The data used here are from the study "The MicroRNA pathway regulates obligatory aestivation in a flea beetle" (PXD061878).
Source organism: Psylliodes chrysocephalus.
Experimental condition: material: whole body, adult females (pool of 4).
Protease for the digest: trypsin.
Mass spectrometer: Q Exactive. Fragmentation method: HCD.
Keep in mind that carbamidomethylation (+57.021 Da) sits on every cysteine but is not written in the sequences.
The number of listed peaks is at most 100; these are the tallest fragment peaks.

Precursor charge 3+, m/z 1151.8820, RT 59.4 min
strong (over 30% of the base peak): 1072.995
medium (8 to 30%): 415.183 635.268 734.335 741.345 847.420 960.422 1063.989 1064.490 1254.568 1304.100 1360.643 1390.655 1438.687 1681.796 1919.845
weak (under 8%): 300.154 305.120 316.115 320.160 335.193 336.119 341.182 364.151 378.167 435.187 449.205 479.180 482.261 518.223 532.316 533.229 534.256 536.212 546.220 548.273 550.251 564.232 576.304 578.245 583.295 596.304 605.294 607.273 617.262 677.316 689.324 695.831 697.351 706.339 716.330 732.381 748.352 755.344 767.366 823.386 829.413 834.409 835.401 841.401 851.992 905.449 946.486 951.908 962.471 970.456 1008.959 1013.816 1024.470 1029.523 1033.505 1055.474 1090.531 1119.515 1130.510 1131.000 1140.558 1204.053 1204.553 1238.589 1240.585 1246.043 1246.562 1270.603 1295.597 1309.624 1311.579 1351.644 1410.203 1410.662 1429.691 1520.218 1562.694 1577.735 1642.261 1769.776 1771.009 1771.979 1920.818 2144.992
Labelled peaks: 335.193 y(3), 482.261 y(4), 596.304 y(5), 697.351 y(6), 834.409 y(7), 905.449 y(8), 962.471 y(9), 1033.505 y(10), 1090.531 y(11), 1390.655 y(13), 695.831 y(13)++, 1562.694 y(15), 1919.845 y(18), 960.422 y(18)++, 1024.470 y(19)++, 2144.992 y(20), 1072.995 y(20)++, 1130.510 y(21)++, 1204.053 y(22)++, 1254.568 y(23)++, 1304.100 y(24)++, 1360.643 y(25)++, 1438.687 y(27)++, 1520.218 y(28)++, 1577.735 y(29)++, 1642.261 y(30)++, 300.154 b(3), 415.183 b(4), 578.245 b(5), 635.268 b(6), 734.335 b(7), 847.420 b(8), 946.486 b(9), 1309.624 b(12), 951.908 y(18)-NH3++, 1063.989 y(20)-H2O++, 1064.490 y(20)-NH3++, 1246.043 y(23)-NH3++, 1295.597 y(24)-NH3++, 1351.644 y(25)-H2O++, 1429.691 y(27)-H2O++, 617.262 b(6)-H2O, 716.330 b(7)-H2O, 829.413 b(8)-H2O, 1029.523 b(10)-H2O, 550.251 a(5), 607.273 a(6), 706.339 a(7), 316.115 AED internal, 320.160 YGV internal, 336.119 DYG internal, 341.182 DPK internal, 364.151 TFD internal, 435.187 DYGV internal, 479.180 AEDY internal, 583.295 PKPME internal, 1204.553 y(22)++ 13C
What it could be:
1. VAEDYGVIVTFDPKPMEGDWNGAGAHTNFSTK (very likely)
Elemental formula: C154H225N39O50S | Calculated mass: 3452.5983 Da | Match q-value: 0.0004 | Source protein: Glutamine synthetase (PSYICH_LOCUS2371, A0A9P0G9M5) | Protein positions: 233-264 | Species: Psylliodes chrysocephalus | Measured neutral mass: 3452.624 Da